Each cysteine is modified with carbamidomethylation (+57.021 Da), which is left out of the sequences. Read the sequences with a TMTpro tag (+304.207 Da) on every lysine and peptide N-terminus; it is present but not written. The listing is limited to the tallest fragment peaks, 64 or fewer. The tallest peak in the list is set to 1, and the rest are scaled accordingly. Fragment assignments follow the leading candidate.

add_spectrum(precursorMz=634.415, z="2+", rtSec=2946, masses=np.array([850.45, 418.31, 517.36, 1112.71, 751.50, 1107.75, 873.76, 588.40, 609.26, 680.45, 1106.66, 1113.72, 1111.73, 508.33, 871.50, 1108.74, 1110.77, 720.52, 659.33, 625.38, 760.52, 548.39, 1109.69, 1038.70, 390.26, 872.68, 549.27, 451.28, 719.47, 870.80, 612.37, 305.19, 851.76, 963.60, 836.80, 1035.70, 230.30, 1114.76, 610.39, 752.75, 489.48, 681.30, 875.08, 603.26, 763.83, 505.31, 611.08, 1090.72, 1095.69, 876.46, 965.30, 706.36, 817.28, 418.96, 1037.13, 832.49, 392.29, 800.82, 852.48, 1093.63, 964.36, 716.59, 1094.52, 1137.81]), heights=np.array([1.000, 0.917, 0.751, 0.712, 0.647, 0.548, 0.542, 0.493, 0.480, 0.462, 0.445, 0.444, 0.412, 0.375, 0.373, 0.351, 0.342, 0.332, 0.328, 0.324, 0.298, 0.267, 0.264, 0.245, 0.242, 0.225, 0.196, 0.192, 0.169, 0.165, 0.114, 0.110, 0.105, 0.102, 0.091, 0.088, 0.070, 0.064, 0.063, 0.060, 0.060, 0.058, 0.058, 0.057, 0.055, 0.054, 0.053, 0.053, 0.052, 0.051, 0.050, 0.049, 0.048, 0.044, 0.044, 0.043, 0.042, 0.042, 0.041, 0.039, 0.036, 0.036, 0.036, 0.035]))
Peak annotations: 451.28 is y1+, 508.33 is y2+, 609.26 is y3+, 680.45 is y4+, 751.50 is y5+, 850.45 is y6+, 418.31 is b1+, 517.36 is b2+, 588.40 is b3+, 659.33 is b4+, 760.52 is b5+, 832.49 is y6-H2O+, 390.26 is a1+, 489.48 is a2+, 625.38 is prec-H2O++, 610.39 is y3+ 13C, 681.30 is y4+ 13C
Ranking:
* LVAATGK | near certain
Modified residues: only the fixed ones
Elemental formula: C45[13C]14H104N10[15N]4O15
Calculated mass: 1266.8157 Da
Share of listed intensity explained: 46%
Cleavages seen: 6 of 6
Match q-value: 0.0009
From protein: Peroxisomal 2,4-dienoyl-CoA reductase [(3E)-enoyl-CoA-producing] (Decr2, Q9WV68)
Position in protein: 72-78
Protein's organism: Mus musculus
Observed mass: 1266.815 Da

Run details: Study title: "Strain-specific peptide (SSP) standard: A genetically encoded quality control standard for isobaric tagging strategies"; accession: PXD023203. The sample is from Mus musculus. The sample: material: liver; mixed channels: liver from 8 mouse strains (129S1/SvImJ, A/J, C57BL/6J, CAST/EiJ, NOD/ShiLtJ, NZO/HlLtJ, PWK/PhJ, WSB/EiJ). Digestion of the proteins employed trypsin. Setup: Orbitrap Eclipse, CID. Fragments were measured at unit resolution, so match them within 0.5 m/z.